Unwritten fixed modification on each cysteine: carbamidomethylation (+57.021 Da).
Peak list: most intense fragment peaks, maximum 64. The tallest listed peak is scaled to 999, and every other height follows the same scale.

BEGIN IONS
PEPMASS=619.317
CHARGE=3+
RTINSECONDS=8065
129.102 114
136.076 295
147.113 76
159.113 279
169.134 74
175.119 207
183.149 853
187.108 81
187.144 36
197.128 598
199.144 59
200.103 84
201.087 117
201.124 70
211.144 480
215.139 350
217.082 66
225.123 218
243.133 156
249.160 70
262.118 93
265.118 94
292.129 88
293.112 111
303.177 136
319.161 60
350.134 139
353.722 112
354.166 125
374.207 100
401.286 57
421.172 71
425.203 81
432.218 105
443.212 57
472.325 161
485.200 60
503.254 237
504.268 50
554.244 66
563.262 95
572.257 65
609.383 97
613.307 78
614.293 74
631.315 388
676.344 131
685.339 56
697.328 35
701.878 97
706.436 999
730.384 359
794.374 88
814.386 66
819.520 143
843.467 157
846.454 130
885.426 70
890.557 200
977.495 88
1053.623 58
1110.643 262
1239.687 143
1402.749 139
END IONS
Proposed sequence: ELEAELEAQLVQAEQR 0.99
Modified residues: none | Molecular formula: C78H130N22O30 | Calculated monoisotopic mass: 1854.9323 Da | Bond coverage: 13 of 15 | Source protein: Nuclear distribution protein nudE-like 1 (Ndel1, Q9ERR1) | Residues: 46-61 | Residues whose order the peaks leave open: E1-L2, E3-A4
Annotation: y1 175.119 | a2 215.139 | b2-H2O 225.123 | b2 243.133 | y2 303.177 | b3-H2O 354.166 | b4-H2O 425.203 | y3 432.218 | b4 443.212 | y4 503.254 | b5-H2O 554.244 | b5 572.257 | precursor-H2O 3+ 613.307 | y5-NH3 614.293 | y5 631.315 | b6 685.339 | y6 730.384 | b7 814.386 | y7 843.467 | b8 885.426

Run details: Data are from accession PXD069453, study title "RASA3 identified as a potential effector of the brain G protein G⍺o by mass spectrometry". Sampled organism(s): Mus musculus. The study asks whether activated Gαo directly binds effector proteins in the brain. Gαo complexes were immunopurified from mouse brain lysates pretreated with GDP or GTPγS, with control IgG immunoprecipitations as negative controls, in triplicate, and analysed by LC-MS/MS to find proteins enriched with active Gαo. Experimental condition: material: whole brain lysate immunoprecipitate; treatment: anti-Gαo IP, GDP; dose: 100 µM nucleotide; extract: gel plug in-gel tryptic digest. Proteolysis: trypsin. Mass spectrometer: Q Exactive Plus. Fragmentation method: HCD.